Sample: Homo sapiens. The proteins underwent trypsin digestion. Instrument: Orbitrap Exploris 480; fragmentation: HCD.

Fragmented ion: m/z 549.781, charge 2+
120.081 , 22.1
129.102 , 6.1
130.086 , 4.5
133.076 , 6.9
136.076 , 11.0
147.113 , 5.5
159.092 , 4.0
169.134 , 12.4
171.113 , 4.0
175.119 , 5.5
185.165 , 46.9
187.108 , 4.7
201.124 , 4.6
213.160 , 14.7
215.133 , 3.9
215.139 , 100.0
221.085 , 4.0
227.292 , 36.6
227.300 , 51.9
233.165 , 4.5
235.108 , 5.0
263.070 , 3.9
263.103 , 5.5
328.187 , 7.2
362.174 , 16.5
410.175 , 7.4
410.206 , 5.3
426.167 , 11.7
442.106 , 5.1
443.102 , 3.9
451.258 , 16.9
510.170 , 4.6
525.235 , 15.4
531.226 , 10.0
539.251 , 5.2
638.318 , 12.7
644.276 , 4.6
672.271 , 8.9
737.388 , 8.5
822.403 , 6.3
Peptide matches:
1) LVDFYVM(+15.99)PV | 99%
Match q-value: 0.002
From protein: Carboxypeptidase B2 (CPB2, Q96IY4)
Specificity: one end was not made by the enzyme
Fragment assignments: imm F at 120.081; imm Y at 136.076; a2 at 185.165; b2 at 213.160; y2 at 215.139; internal DF-CO at 235.108; internal DF at 263.103; b3 at 328.187; y3 at 362.174; internal YVM(+15.99) at 410.175; internal FYV at 410.206; internal DFY at 426.167; internal VDFY at 525.235; b5 at 638.318; b6 at 737.388; y7-CH4SO at 822.403